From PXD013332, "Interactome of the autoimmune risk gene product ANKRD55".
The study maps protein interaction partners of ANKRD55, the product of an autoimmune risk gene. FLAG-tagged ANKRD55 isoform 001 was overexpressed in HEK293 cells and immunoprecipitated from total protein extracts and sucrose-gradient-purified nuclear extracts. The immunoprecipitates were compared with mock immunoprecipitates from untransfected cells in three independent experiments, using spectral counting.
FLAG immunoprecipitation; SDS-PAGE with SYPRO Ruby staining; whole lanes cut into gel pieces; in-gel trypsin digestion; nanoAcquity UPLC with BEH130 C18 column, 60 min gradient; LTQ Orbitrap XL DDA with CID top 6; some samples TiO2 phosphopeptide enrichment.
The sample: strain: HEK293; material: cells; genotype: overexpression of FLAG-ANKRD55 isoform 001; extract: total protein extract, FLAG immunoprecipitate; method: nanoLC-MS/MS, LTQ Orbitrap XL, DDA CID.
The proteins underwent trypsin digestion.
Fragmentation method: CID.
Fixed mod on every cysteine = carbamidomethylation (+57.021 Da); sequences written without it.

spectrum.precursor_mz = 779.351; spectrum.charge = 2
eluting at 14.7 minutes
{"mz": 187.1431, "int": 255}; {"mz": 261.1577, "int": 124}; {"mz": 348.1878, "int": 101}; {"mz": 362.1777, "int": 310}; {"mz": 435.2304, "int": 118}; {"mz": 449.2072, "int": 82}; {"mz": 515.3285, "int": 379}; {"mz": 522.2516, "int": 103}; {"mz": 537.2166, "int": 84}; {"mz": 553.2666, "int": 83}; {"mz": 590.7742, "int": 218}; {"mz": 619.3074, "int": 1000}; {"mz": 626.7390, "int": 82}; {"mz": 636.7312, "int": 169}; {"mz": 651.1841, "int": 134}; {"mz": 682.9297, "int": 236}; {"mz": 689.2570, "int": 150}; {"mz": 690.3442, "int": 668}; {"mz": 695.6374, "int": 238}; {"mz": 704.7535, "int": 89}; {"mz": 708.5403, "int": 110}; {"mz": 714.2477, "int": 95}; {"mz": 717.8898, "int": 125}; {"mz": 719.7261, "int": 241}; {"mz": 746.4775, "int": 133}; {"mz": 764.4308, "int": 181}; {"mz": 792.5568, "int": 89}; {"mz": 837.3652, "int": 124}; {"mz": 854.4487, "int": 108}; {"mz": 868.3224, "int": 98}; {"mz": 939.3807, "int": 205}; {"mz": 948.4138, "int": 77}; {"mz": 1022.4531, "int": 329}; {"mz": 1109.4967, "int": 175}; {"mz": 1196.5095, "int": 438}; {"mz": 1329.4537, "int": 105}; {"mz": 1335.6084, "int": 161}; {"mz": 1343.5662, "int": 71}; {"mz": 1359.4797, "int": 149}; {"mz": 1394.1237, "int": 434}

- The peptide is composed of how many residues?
  Number of residues: 15.

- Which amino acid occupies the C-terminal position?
  It is lysine (K).

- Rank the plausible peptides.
  1. TLM[+15.9949]SSGQM[+15.9949]APSSSNK	0.99

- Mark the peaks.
  261.1577 [y2]; 348.1878 [y3]; 522.2516 [y5]; 619.3074 [y6]; 690.3442 [y7]; 837.3652 [y8]; 1022.4531 [y10]; 1109.4967 [y11]; 1196.5095 [y12]; 1343.5662 [y13]; 362.1777 [b3]; 449.2072 [b4]; 939.3807 [b9]; 948.4138 [y9-NH3]; 187.1431 [a2]

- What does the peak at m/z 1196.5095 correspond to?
  The peak at m/z 1196.5095 is the ion y12, which here means the last 12 residues (SSGQMAPSSSNK), charge 1+.

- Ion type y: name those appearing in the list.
  y2, y3, y5, y6, y7, y8, y10, y11, y12 and y13.

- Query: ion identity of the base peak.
  The ion observed at m/z 619.3074 is y6. It represents the last 6 residues (PSSSNK), charge 1+.

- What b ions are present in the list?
  b3, b4 and b9.